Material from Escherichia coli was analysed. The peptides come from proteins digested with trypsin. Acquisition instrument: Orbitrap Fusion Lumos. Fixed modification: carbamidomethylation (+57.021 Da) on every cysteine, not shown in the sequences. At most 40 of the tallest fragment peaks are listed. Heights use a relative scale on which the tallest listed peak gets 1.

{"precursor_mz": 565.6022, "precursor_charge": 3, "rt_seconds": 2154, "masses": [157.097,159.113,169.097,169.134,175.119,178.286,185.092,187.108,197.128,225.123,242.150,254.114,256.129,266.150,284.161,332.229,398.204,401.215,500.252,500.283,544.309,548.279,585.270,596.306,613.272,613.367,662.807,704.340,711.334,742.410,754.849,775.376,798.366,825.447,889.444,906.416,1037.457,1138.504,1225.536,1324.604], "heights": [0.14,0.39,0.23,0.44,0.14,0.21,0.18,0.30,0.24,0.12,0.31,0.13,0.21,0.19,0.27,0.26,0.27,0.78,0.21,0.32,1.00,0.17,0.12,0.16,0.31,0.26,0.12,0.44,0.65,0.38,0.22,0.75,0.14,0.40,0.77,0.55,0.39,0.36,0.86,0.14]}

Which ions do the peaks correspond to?
y5	544.31
y11	1225.54
y7	775.38
y13++	711.33
y8	906.42
y6	704.34
int PV-CO	169.13
y9	1037.46
a2	159.11
y10	1138.50
y11++	613.27
b2	187.11
int PDGK	398.20
int SPV	284.16
y3	332.23
int PV	197.13
b2-H2O	169.10
y14++	754.85
b3-H2O	256.13
int SPV-H2O	266.15
int SP	185.09
y15++	798.37
y12	1324.60
int SP-CO	157.10
y12++	662.81

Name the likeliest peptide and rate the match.
VSSPVSTMMACPDGKK - 99%

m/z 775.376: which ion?
m/z 775.376 is y7: the last 7 residues (ACPDGKK), charge 1+.